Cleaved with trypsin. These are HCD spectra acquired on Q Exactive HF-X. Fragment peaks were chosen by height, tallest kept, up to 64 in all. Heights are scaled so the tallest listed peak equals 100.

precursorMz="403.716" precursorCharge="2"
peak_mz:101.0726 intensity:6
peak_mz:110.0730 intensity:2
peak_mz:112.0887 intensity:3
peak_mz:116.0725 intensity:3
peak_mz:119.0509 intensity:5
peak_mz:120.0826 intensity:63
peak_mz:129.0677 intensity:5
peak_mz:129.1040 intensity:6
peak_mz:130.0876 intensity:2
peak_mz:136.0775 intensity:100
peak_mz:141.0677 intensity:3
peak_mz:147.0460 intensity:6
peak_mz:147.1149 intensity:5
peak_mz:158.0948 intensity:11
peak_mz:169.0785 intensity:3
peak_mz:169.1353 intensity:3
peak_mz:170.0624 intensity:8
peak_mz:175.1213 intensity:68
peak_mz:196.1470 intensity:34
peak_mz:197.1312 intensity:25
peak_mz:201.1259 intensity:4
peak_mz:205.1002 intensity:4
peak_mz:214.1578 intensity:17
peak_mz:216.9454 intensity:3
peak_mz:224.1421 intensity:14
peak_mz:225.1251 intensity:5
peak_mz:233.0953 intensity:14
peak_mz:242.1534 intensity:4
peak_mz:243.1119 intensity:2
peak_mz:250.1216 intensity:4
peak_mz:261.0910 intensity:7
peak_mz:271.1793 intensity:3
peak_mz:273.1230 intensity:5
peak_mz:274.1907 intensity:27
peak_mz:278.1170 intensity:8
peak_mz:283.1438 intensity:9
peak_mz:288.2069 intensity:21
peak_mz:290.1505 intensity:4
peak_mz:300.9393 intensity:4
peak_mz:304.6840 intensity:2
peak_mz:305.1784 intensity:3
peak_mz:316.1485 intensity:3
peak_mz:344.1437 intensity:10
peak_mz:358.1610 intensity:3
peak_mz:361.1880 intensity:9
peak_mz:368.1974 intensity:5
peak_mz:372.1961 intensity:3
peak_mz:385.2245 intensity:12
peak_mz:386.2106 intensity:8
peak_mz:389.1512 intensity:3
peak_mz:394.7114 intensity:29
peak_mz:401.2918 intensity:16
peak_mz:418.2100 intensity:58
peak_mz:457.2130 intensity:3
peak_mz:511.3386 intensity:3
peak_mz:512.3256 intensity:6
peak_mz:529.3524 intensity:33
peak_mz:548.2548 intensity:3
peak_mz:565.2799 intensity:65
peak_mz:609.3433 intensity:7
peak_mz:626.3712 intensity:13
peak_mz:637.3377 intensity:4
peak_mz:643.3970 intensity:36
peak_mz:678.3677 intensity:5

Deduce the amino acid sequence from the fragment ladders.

A precursor at m/z 403.716 with charge 2+ means a neutral mass of 805.417 Da.

y series from the C-terminal end, starting value H2O + H+ (19.018):
y1 175.1213: +156.1035 = R
y2 290.1505: +115.0292 = D
y3 361.1880: +71.0375 = A
y4 418.2100: +57.0220 = G
y5 565.2799: +147.0699 = F
y6 678.3677: +113.0878 = L/I
Going from the last y ion to the whole peptide (MH+): 128.06 = Q

Assigned peptide QLFGADR, theoretical mass 805.408 Da. Caveat: nothing in these steps tells L from I.

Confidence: very strong, 99%
Fragment assignments: y1 at 175.1213, y2 at 290.1505, y3 at 361.1880, y4 at 418.2100, y5 at 565.2799, y5^2+ at 283.1438, y6 at 678.3677, b2 at 242.1534, y1-NH3 at 158.0948, y2-NH3 at 273.1230, y5-NH3 at 548.2548, b2-H2O at 224.1421, b2-NH3 at 225.1251, b3-NH3 at 372.1961, a1 at 101.0726, a2 at 214.1578, prec-H2O^2+ at 394.7114, internal-GA at 129.0677, internal-FG at 205.1002, immonium R-NH3 at 112.0887, immonium F at 120.0826